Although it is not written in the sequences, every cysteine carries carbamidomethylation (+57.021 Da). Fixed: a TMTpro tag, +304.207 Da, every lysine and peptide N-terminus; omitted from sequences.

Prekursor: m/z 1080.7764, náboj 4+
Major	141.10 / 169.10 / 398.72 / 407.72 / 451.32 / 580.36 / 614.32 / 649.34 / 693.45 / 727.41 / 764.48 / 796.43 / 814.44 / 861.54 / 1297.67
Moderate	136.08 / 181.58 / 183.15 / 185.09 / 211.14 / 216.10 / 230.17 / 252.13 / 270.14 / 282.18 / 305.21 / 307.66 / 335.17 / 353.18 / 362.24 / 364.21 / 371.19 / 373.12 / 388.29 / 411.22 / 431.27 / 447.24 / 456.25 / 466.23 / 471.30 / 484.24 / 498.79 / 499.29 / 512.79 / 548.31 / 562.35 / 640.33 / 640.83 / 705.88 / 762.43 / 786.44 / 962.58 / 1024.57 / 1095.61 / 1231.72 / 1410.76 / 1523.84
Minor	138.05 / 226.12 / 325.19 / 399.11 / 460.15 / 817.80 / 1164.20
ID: GHDLSPLASDILTNTS[+79.9663]GSMDEGDDYLPATTPALEK, 30%; alternatively GHDLSPLASDILTNTSGS[+79.9663]MDEGDDYLPATTPALEK, 30%; alternatively GHDLSPLASDILTNT[+79.9663]SGSMDEGDDYLPATTPALEK, 20%; alternatively GHDLSPLASDILT[+79.9663]NTSGSMDEGDDYLPATTPALEK, 15%
These differ only in where the modification sits.
Protein match: Microtubule-associated protein 2 (MAP2, P11137); Protein's organism: Homo sapiens; Precursor neutral mass: 4319.076 Da
Annotation (best match): 136.08 [Y immonium] | 141.10 [int PA-CO] | 169.10 [int PA] | 183.15 [int PL-CO] | 185.09 [int SP] | 211.14 [int PL] | 216.10 [int TN] | 252.13 [int PAT-H2O] | 270.14 [int PAT] | 282.18 [int PLA] | 305.21 [whole tag] | 307.66 [b3^2] | 362.24 [b1] | 364.21 [b4^2] | 371.19 [int PATT] | 398.72 [b5-H2O^2] | 407.72 [b5^2] | 411.22 [int PALE] | 431.27 [y5^2] | 447.24 [b6-H2O^2] | 451.32 [y1] | 456.25 [b6^2] | 471.30 [a2] | 484.24 [int PLASD] | 499.29 [b2] | 512.79 [b7^2] | 548.31 [b8^2] | 562.35 [y2-H2O] | 580.36 [y2] | 614.32 [b3] | 640.33 [b10-H2O^2] | 640.83 [b10-H2O^2+i] | 649.34 [b10^2] | 693.45 [y3] | 705.88 [b11^2] | 727.41 [b4] | 762.43 [b12^2] | 764.48 [y4] | 786.44 [a5] | 796.43 [b5-H2O] | 814.44 [b5] | 861.54 [y5] | 962.58 [y6] | 1024.57 [b7] | 1095.61 [b8] | 1231.72 [y9] | 1297.67 [b10] | 1410.76 [b11] | 1523.84 [b12]

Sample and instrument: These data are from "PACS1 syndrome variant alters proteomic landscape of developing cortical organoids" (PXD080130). Organism of origin: Homo sapiens. Experimental condition: material: cortical organoids. The enzyme used for digestion was trypsin. Instrument: Orbitrap Fusion Lumos, HCD.